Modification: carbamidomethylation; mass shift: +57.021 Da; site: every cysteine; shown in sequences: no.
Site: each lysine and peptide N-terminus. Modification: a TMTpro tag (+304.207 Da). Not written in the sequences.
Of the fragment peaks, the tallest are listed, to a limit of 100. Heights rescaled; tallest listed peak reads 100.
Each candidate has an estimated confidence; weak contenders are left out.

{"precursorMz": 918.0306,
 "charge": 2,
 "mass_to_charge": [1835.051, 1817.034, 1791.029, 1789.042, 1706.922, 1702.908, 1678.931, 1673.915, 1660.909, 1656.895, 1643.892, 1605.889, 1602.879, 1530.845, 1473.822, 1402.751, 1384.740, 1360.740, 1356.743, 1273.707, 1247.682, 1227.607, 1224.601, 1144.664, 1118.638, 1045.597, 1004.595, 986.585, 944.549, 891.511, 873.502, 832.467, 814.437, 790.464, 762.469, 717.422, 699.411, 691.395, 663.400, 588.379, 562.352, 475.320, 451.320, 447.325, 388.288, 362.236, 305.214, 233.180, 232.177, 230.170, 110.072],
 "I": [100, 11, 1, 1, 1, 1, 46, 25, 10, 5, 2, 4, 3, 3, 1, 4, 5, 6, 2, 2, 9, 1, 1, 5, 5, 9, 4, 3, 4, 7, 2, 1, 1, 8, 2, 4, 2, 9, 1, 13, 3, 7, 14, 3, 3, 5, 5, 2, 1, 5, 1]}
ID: GISEVTLNEHK [99%]
Modified residues: only the fixed ones | Monoisotopic mass: 1834.0446 Da | Precursor mass error: +1.1 ppm | Explained intensity: 65% | Protein's organism: Python bivittatus | Order taken from the database: none
Assignments:
110.07	H immonium
305.21	whole tag
362.24	b1
447.33	a2
451.32	y1
475.32	b2
562.35	b3
588.38	y2
663.40	a4
691.40	b4
699.41	y3-H2O
717.42	y3
762.47	a5
790.46	b5
814.44	y4-NH3
873.50	b6-H2O
891.51	b6
944.55	y5
986.59	b7-H2O
1004.60	b7
1045.60	y6
1118.64	b8
1144.66	y7
1247.68	b9
1273.71	y8
1356.74	a10
1360.74	y9
1384.74	b10
1473.82	y10
1835.05	prec

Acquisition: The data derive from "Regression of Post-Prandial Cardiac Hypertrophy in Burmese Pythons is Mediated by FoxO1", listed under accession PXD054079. Source organism: Python bivittatus. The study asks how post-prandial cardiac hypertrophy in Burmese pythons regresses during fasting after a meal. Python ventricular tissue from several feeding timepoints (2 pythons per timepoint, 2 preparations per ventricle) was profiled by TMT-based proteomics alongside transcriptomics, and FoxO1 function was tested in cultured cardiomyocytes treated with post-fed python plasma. The sample: material: heart ventricle tissue; mixed: pooled feeding timepoints (TMT multiplex). The digesting enzyme was trypsin. The measurements were made on Q Exactive HF-X. Fragment peaks have been charge-reduced to 1+ wherever their charge could be determined.